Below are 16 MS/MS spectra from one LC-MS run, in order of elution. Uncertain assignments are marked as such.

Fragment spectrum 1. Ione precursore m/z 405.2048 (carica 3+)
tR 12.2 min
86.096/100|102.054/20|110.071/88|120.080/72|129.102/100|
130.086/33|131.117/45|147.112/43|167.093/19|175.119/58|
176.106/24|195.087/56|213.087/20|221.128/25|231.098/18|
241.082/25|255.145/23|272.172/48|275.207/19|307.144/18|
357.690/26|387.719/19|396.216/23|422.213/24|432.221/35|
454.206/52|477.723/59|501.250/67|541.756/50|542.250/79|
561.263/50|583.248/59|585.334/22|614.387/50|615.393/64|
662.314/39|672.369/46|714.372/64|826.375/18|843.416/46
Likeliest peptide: LQEEGRPPC(cam)K, probability 99%
Peak assignments: 86.096 = Imm-L/I, 102.054 = Imm-E, 129.102 = y1-H2O, 130.086 = y1-NH3, 147.112 = y1, 307.144 = y2, 357.690 = y6^2, 422.213 = y7^2, 477.723 = y8-H2O^2, 501.250 = y4, 541.756 = y9-H2O^2, 542.250 = y9-NH3^2, 714.372 = y6, 843.416 = y7

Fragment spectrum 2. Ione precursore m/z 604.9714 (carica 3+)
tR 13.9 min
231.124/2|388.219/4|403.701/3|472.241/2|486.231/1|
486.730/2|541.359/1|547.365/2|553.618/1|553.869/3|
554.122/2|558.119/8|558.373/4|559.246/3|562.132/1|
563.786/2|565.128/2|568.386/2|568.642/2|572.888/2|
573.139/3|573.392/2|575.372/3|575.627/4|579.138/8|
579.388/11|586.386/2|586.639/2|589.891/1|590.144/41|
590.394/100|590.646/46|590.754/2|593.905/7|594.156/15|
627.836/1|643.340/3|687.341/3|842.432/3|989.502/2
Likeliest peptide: SREADKHFGAAPGTPGSK, probability 90%
Peak assignments: 388.219 = y4, 403.701 = b7-H2O^2, 472.241 = y5-NH3, 559.246 = b5, 563.786 = y12^2, 627.836 = y13^2, 643.340 = y7, 687.341 = b6, 842.432 = y10, 989.502 = y11

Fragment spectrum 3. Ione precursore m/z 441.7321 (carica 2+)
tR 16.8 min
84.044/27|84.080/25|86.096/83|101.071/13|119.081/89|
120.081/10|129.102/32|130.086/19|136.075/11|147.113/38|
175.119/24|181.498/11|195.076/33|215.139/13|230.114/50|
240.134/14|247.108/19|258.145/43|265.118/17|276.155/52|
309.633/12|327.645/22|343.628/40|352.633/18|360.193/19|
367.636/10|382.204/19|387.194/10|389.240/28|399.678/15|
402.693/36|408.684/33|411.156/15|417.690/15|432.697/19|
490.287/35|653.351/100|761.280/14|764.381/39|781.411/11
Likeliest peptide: TQYTIEK, probability 99%
Peak assignments: 84.044 = Imm-E-H2O, 84.080 = Imm-K-NH3, 86.096 = Imm-L/I, 101.071 = Imm-Q, 129.102 = y1-H2O, 130.086 = y1-NH3, 136.075 = Imm-Y, 147.113 = y1, 215.139 = int. TI, 230.114 = b2, 247.108 = int. YT-H2O, 258.145 = y2-H2O, 265.118 = int. YT, 276.155 = y2, 382.204 = y6-H2O^2, 389.240 = y3, 490.287 = y4, 653.351 = y5, 764.381 = y6-NH3, 781.411 = y6

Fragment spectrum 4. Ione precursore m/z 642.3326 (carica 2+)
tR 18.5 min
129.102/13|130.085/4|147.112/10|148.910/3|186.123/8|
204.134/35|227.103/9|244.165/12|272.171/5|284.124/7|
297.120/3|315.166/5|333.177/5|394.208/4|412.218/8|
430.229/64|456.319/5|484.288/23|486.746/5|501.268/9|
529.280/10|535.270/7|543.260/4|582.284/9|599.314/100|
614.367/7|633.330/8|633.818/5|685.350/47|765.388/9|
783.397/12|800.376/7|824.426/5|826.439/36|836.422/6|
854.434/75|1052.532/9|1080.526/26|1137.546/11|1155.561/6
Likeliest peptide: RLVDDPSAPEGK, probability 99%
Peak assignments: 129.102 = y1-H2O, 130.085 = y1-NH3, 147.112 = y1, 186.123 = y2-H2O, 204.134 = y2, 227.103 = int. PE, 284.124 = int. PEG, 315.166 = y3-H2O, 333.177 = y3, 412.218 = y4-H2O, 430.229 = y4, 484.288 = b4, 501.268 = y5, 582.284 = b5-NH3, 599.314 = b5, 633.330 = prec-H2O^2, 633.818 = prec-NH3^2, 685.350 = y7, 765.388 = b7-H2O, 783.397 = b7, 800.376 = y8, 826.439 = a8, 836.422 = b8-H2O, 854.434 = b8, 1052.532 = a10, 1080.526 = b10, 1137.546 = b11

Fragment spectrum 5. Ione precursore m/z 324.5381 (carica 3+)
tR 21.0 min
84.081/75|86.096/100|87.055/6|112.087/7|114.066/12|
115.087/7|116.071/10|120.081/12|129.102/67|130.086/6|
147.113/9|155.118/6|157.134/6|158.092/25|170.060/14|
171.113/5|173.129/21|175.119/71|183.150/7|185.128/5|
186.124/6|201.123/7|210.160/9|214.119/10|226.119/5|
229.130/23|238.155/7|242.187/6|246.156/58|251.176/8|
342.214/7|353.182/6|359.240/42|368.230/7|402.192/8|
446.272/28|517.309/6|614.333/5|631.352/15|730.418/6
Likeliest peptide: LKVNASLAR, probability 98%
Peak assignments: 84.081 = Imm-K-NH3, 86.096 = Imm-L/I, 87.055 = Imm-N, 112.087 = Imm-R-NH3, 157.134 = int. LA-CO, 158.092 = y1-NH3, 173.129 = int. SL-CO, 175.119 = y1, 185.128 = int. LA, 186.124 = int. VN-CO, 201.123 = int. SL, 214.119 = int. VN, 229.130 = y2-NH3, 242.187 = b2, 246.156 = y2, 342.214 = y3-NH3, 359.240 = y3, 446.272 = y4, 517.309 = y5, 631.352 = y6, 730.418 = y7

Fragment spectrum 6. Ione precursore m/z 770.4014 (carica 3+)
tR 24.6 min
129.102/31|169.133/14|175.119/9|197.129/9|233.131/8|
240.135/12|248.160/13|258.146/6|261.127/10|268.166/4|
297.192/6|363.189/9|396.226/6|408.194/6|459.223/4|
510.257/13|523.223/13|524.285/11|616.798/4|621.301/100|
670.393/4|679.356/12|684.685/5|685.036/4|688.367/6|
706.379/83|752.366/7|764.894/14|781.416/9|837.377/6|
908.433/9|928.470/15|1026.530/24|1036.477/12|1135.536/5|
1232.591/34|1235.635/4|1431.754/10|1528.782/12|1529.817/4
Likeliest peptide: KEPVAQQPAKPVQATDPGYER, probability 90%
Peak assignments: 169.133 = int. PV-CO, 175.119 = y1, 197.129 = int. PV, 240.135 = b2-H2O, 258.146 = b2, 268.166 = int. PVA, 297.192 = int. PAK, 396.226 = int. PVAQ, 524.285 = int. PVAQQ, 616.798 = y11^2, 621.301 = y5, 684.685 = y19^3, 764.894 = y14^2, 781.416 = b7, 837.377 = y7, 928.470 = y17^2, 1026.530 = y19^2, 1036.477 = y9, 1135.536 = y10, 1232.591 = y11, 1528.782 = y14

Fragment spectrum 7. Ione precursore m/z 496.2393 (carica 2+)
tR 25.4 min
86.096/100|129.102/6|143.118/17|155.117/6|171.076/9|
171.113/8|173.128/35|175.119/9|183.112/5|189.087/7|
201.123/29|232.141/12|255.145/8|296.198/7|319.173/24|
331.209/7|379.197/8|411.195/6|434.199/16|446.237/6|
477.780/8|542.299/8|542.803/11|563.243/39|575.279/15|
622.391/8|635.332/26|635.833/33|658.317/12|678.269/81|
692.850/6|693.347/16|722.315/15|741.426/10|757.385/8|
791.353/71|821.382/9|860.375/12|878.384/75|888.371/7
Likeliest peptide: LSLDEDSGR, probability 99%
Peak assignments: 86.096 = Imm-L/I, 173.128 = a2, 175.119 = y1, 183.112 = b2-H2O, 201.123 = b2, 232.141 = y2, 296.198 = b3-H2O, 319.173 = y3, 434.199 = y4, 563.243 = y5, 678.269 = y6, 791.353 = y7, 860.375 = y8-H2O, 878.384 = y8
Further peaks fit a co-eluting peptide: GIVM(ox)EDVGR (2+), giving 171.113 = b2, 331.209 = y3, 446.237 = y4, 575.279 = y5, 722.315 = y6, 821.382 = y7

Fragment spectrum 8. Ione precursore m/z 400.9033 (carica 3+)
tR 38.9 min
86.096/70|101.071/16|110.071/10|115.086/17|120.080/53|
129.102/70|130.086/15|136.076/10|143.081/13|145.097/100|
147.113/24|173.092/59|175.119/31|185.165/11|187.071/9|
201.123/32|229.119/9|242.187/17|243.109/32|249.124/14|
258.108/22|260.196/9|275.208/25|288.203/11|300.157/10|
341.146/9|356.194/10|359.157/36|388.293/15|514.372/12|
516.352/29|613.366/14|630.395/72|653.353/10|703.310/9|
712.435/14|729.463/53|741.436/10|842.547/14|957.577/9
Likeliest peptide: TAADIVNGALKK, probability 99%
Peak assignments: 86.096 = Imm-L/I, 115.086 = int. AA-CO, 129.102 = y1-H2O, 130.086 = y1-NH3, 143.081 = int. AA, 145.097 = a2, 147.113 = y1, 173.092 = b2, 187.071 = int. AD, 201.123 = int. DI-CO, 229.119 = int. DI, 242.187 = int. LK, 243.109 = int. NGA, 258.108 = int. AAD, 275.208 = y2, 300.157 = int. ADI, 341.146 = b4-H2O, 356.194 = int. NGAL, 359.157 = b4, 388.293 = y3, 516.352 = y5, 613.366 = y6-NH3, 630.395 = y6, 712.435 = y7-NH3, 729.463 = y7, 842.547 = y8, 957.577 = y9

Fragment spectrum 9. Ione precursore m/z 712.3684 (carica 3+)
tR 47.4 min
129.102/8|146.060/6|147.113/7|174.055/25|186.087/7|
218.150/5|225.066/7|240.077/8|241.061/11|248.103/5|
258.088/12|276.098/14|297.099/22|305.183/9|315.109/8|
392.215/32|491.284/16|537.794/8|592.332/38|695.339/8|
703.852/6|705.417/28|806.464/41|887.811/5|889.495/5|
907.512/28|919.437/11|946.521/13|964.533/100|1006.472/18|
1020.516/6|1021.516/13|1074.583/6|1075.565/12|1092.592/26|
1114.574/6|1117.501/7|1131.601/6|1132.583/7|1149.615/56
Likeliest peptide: VTKPM(ox)ITITQSGDEQETLK, probability 60%
Peak assignments: 129.102 = y1-H2O, 147.113 = y1, 919.437 = y8, 1006.472 = y9, 1117.501 = y10-NH3

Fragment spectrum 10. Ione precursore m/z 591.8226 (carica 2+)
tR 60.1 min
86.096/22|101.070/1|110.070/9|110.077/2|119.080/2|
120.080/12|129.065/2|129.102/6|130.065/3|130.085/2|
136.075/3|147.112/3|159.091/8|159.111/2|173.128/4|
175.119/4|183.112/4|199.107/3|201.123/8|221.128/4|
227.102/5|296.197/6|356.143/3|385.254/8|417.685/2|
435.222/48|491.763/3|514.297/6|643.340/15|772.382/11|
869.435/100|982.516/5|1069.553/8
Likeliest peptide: ISIPEEEPLR, probability 99%
Peak assignments: 86.096 = Imm-L/I, 173.128 = a2, 175.119 = y1, 183.112 = b2-H2O, 199.107 = int. PE-CO, 201.123 = b2, 227.102 = int. PE, 296.197 = b3-H2O, 356.143 = int. PEE, 385.254 = y3, 435.222 = y7^2, 491.763 = y8^2, 514.297 = y4, 643.340 = y5, 772.382 = y6, 869.435 = y7, 982.516 = y8, 1069.553 = y9

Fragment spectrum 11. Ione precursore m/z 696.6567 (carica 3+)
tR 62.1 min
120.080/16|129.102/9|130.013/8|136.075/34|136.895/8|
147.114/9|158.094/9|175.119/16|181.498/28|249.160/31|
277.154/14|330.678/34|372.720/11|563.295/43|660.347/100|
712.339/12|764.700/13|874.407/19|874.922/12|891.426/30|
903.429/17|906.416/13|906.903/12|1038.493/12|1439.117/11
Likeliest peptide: LYIDRDDFM(ox)ENPPAGYR, probability 90%
Peak assignments: 120.080 = Imm-F, 136.075 = Imm-Y, 158.094 = y1-NH3, 175.119 = y1, 249.160 = a2, 277.154 = b2, 330.678 = y6^2, 563.295 = y5, 660.347 = y6, 874.407 = b7-NH3, 891.426 = b7, 903.429 = y8, 906.416 = y15^2, 1038.493 = b8

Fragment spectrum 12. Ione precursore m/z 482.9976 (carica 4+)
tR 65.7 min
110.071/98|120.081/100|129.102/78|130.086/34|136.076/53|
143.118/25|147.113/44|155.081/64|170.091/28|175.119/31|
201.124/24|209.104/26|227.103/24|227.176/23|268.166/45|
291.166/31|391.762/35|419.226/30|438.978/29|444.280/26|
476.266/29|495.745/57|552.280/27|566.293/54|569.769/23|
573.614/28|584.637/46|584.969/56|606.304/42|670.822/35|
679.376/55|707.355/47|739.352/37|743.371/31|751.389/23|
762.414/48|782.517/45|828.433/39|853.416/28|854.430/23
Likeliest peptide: IPGLAHFTEHM(ox)LFQGSK, probability 99%
Peak assignments: 110.071 = Imm-H, 120.081 = Imm-F, 129.102 = y1-H2O, 130.086 = y1-NH3, 147.113 = y1, 268.166 = b3, 291.166 = y3, 419.226 = y4, 552.280 = b10^2, 566.293 = y5, 573.614 = y15^3, 670.822 = y11^2, 679.376 = y6, 739.352 = y12^2, 762.414 = y7-CH4SO

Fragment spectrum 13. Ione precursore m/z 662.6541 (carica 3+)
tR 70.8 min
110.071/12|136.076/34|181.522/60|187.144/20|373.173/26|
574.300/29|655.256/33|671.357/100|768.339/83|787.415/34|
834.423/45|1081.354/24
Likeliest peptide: HDEIC(cam)IPSTVYPPAC(cam)VK, probability 90%
Peak assignments: 110.071 = Imm-H, 136.076 = Imm-Y, 574.300 = y5, 655.256 = b5, 671.357 = y6, 768.339 = b6, 834.423 = y7

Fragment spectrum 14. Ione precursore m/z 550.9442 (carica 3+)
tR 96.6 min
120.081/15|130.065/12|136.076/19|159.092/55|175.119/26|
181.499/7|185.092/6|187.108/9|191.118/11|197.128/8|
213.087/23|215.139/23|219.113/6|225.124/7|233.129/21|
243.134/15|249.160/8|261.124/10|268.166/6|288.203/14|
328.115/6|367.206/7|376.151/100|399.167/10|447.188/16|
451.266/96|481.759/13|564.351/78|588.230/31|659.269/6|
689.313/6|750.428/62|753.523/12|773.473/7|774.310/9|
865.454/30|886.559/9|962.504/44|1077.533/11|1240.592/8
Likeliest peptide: ELAPYDPDWLYIR, probability 99%
Peak assignments: 136.076 = Imm-Y, 159.092 = Imm-W, 175.119 = y1, 185.092 = int. DP-CO, 213.087 = int. DP, 215.139 = a2, 225.124 = b2-H2O, 233.129 = int. PY-CO, 243.134 = b2, 261.124 = int. PY, 288.203 = y2, 328.115 = int. DPD, 367.206 = y5-NH3^2, 376.151 = int. PYD, 399.167 = int. PDW, 447.188 = int. APYD, 451.266 = y3, 481.759 = y7^2, 564.351 = y4, 588.230 = int. PYDPD, 689.313 = b6, 750.428 = y5, 774.310 = int. PYDPDW, 865.454 = y6, 962.504 = y7, 1077.533 = y8, 1240.592 = y9

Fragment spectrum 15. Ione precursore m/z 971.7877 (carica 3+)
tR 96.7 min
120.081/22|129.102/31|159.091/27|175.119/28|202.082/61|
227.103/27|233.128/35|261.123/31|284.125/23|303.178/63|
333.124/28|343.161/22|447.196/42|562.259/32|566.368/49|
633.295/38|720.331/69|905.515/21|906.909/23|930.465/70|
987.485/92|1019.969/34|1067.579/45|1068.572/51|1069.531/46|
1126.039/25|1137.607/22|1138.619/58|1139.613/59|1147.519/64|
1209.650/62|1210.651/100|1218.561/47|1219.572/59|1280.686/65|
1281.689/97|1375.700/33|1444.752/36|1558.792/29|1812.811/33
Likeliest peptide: SNMWENVLKPGEYFAC(cam)GPLSASGDGAR, probability 90%
Peak assignments: 120.081 = Imm-F, 159.091 = Imm-W, 175.119 = y1, 202.082 = b2, 284.125 = int. PGE, 303.178 = y3, 333.124 = b3, 343.161 = int. ENV, 562.259 = y6, 633.295 = y7, 720.331 = y8, 930.465 = y10, 987.485 = y11, 1147.519 = y12, 1218.561 = y13, 1219.572 = y13 13C

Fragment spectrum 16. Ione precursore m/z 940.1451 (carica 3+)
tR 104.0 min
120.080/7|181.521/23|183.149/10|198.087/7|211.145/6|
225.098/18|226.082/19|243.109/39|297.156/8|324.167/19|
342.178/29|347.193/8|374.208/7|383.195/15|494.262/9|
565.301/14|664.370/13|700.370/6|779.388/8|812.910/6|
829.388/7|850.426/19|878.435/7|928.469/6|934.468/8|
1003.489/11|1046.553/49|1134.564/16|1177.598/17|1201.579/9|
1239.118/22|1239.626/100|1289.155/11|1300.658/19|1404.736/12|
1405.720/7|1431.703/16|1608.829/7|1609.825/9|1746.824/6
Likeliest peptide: QNVPIYVVC(cam)HGFGAVMPVADVAFAEK, probability 90%
Peak assignments: 120.080 = Imm-F, 183.149 = int. PI-CO, 211.145 = int. PI, 225.098 = b2-H2O, 226.082 = b2-NH3, 243.109 = b2, 324.167 = b3-H2O, 342.178 = b3, 347.193 = y3, 374.208 = int. PIY, 383.195 = int. PVAD, 494.262 = y4, 565.301 = y5, 664.370 = y6, 779.388 = y7, 812.910 = b15-NH3^2, 850.426 = y8, 878.435 = b16-NH3^2, 934.468 = prec-NH3^3, 1046.553 = y10, 1177.598 = y11, 1239.118 = y23^2, 1404.736 = y14, 1608.829 = y16, 1609.825 = y16 13C

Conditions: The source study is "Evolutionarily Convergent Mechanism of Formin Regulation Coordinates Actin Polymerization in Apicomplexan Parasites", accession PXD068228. In terms of species, the sample is from Toxoplasma gondii ME49. Sample conditions: strain: ME49; extract: in-gel tryptic digest. Enzymatic digestion was performed using trypsin. The peptides were measured on Orbitrap Eclipse.